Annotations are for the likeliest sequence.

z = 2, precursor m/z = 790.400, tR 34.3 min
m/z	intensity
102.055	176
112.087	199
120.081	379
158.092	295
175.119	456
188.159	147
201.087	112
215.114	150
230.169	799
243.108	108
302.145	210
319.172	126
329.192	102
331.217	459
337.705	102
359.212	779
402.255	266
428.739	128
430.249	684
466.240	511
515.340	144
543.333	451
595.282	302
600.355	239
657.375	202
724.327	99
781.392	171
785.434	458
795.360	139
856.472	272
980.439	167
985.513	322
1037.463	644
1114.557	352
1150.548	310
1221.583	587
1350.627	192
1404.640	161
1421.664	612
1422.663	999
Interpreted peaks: 175.119 = y1; 319.172 = y3; 466.240 = y4; 595.282 = y5; 724.327 = y6; 795.360 = y7; 980.439 = y9; 1037.463 = y10; 1150.548 = y11; 1221.583 = y12; 359.212 = b1; 430.249 = b2; 543.333 = b3; 600.355 = b4; 657.375 = b5; 785.434 = b6; 856.472 = b7; 985.513 = b8; 1114.557 = b9; 158.092 = y1-17; 215.114 = y2-17; 302.145 = y3-17; 331.217 = a1; 402.255 = a2; 515.340 = a3; 781.392 = prec-18^2; 201.087 = int AE; 243.108 = int GGQ; 102.055 = immonium E; 112.087 = immonium R-17; 120.081 = immonium F; 230.169 = whole tag
Proposed peptide: (tmt)-EALGGQAEEFSGR 99%
Chemical formula: C64[13C]4H107N18[15N]O24 | Cleavages seen: 11 of 12 | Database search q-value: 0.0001 | Protein: Cytochrome P450 2S1 (CYP2S1, Q96SQ9) | Residues: 89-101 | Taxon: Homo sapiens

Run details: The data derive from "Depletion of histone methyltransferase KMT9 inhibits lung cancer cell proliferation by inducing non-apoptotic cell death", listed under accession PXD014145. Source species: Homo sapiens. The sample: strain: A549; material: cells; time: 3 days after transfection; medium: DMEM with 10% fetal calf serum; mixed conditions: siControl and siKMT9alpha knock-down, 4 replicates each. Proteins were digested with trypsin. MS/MS on Q Exactive, fragmentation by HCD.